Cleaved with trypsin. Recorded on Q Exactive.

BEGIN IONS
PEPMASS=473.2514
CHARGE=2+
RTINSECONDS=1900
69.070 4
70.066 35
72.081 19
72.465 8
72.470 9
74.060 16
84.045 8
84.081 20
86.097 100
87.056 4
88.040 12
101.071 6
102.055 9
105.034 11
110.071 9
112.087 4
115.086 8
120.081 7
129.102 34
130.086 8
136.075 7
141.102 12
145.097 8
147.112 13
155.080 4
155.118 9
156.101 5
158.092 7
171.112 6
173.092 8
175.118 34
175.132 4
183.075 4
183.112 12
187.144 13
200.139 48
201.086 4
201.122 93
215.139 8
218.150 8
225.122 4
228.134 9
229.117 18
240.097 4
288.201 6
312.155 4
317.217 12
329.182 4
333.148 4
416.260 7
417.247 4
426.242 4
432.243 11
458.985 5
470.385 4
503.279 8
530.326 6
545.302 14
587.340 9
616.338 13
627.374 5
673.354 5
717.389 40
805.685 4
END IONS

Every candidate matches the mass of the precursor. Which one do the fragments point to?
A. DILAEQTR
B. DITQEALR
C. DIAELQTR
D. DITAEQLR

It's D: DITAEQLR. The b and y ions that match come to 3 for A, 5 for B, 3 for C and 7 for D.

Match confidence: 0.99
Explained peaks: 86.097 (Imm-L/I) | 201.122 (a2) | 717.389 (y6) | 175.118 (y1) | 229.117 (b2) | 74.060 (Imm-T) | 545.302 (y4) | 616.338 (y5) | 187.144 (internal-IT-CO) | 88.040 (a1) | 102.055 (Imm-E) | 215.139 (internal-IT) | 145.097 (internal-TA-CO) | 173.092 (internal-TA) | 84.045 (Imm-E-H2O) | 158.092 (y1-NH3) | 416.260 (y3) | 101.071 (Imm-Q) | 288.201 (y2) | 201.086 (internal-AE) | 183.075 (internal-AE-H2O) | 155.080 (internal-TA-H2O) | 112.087 (Imm-R-NH3) | 312.155 (b3-H2O)